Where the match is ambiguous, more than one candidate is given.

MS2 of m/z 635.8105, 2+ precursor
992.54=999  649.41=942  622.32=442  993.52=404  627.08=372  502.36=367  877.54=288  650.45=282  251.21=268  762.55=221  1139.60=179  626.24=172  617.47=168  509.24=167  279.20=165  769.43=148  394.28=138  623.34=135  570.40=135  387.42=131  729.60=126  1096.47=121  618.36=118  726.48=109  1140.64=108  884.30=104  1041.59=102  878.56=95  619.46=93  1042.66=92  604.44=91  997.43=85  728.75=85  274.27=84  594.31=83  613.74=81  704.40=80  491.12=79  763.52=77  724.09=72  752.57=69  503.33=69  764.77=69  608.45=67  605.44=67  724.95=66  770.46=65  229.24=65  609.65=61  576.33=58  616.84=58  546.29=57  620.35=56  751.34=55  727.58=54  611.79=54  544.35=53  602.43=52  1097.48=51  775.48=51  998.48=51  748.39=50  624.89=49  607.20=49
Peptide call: MFDDLFDLVR
Estimated confidence: secure, 99%
Formula: C58H87N13O17S; Calculated mass: 1269.6064 Da; Precursor mass error: +0.1 ppm; Share of listed intensity explained: 74%; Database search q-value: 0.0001; Order not shown by the fragments: none
Explained peaks:
992.54=999(y8)  649.41=942(y5)  622.32=442(b5)  993.52=404(y8 iso1)  627.08=372(precursor-H2O 2+)  502.36=367(y4)  877.54=288(y7)  650.45=282(y5 iso1)  251.21=268(a2)  762.55=221(y6)  1139.60=179(y9)  626.24=172(unknown)  617.47=168(unknown)  509.24=167(b4)  279.20=165(b2)  769.43=148(b6)  394.28=138(b3)  623.34=135(b5 iso1)  570.40=135(y9 2+)  387.42=131(y3)  729.60=126(unknown)  1096.47=121(b9)  618.36=118(unknown)  726.48=109(unknown)  1140.64=108(y9 iso1)  884.30=104(b7)  1041.59=102(unknown)  878.56=95(y7 iso1)  619.46=93(unknown)  1042.66=92(unknown)  604.44=91(unknown)  997.43=85(b8)  728.75=85(unknown)  274.27=84(y2)  594.31=83(a5)  613.74=81(unknown)  704.40=80(unknown)  491.12=79(b4-H2O)  763.52=77(y6 iso1)  724.09=72(unknown)  752.57=69(unknown)  503.33=69(y4 iso1)  764.77=69(unknown)  608.45=67(unknown)  605.44=67(unknown)  724.95=66(unknown)  770.46=65(b6 iso1)  229.24=65(unknown)  609.65=61(unknown)  576.33=58(unknown)  616.84=58(unknown)  546.29=57(unknown)  620.35=56(unknown)  751.34=55(b6-H2O)  727.58=54(unknown)  611.79=54(unknown)  544.35=53(unknown)  602.43=52(unknown)  1097.48=51(b9 iso1)  775.48=51(unknown)  998.48=51(b8 iso1)  748.39=50(unknown)  624.89=49(unknown)  607.20=49(unknown)

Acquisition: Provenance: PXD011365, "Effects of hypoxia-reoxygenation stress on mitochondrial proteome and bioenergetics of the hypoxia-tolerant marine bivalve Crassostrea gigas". The biological source of the sample is Magallana gigas. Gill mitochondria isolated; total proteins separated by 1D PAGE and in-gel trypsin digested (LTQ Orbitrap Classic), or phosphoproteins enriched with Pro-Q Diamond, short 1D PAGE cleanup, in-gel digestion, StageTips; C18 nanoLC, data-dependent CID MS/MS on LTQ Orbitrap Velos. Sample conditions: material: gill mitochondria; extract: phosphoprotein-enriched mitochondrial proteins. Proteins were subjected to digestion with trypsin. The data were collected using CID fragmentation. Fragment masses are of low resolution, good to about 0.5 m/z.